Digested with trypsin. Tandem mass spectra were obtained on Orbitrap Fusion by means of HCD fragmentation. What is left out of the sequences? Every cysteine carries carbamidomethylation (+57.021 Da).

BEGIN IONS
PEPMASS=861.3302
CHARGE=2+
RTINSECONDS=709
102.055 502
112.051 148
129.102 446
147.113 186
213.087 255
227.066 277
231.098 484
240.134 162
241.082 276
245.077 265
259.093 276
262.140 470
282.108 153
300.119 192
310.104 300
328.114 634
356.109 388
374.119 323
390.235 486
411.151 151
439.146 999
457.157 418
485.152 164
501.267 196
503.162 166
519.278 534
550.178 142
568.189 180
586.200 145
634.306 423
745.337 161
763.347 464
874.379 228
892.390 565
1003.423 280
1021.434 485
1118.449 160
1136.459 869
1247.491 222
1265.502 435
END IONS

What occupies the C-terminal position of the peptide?
Lysine, written K.

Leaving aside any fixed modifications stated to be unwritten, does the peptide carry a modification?
Modified: yes (cyclisation to pyroglutamate on the N-terminus).

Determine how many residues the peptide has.
Its length is 14 residues.

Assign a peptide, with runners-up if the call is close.
(pyro)-QDTEEDEEEDEKDK, confident

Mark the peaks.
imm E 102.06, y1-H2O 129.10, y1 147.11, TE-H2O internal 213.09, b2 227.07, TE internal 231.10, EE-H2O internal 241.08, ED internal 245.08, EE internal 259.09, y2 262.14, a3 300.12, b3-H2O 310.10, b3 328.11, EED-H2O internal 356.11, EED internal 374.12, y3 390.24, b4-H2O 439.15, b4 457.16, y4-H2O 501.27, EEDE internal 503.16, y4 519.28, b5-H2O 568.19, b5 586.20, y5 634.31, y6-H2O 745.34, y6 763.35, y7-H2O 874.38, y7 892.39, y8-H2O 1003.42, y8 1021.43, y9-H2O 1118.45, y9 1136.46, y10-H2O 1247.49, y10 1265.50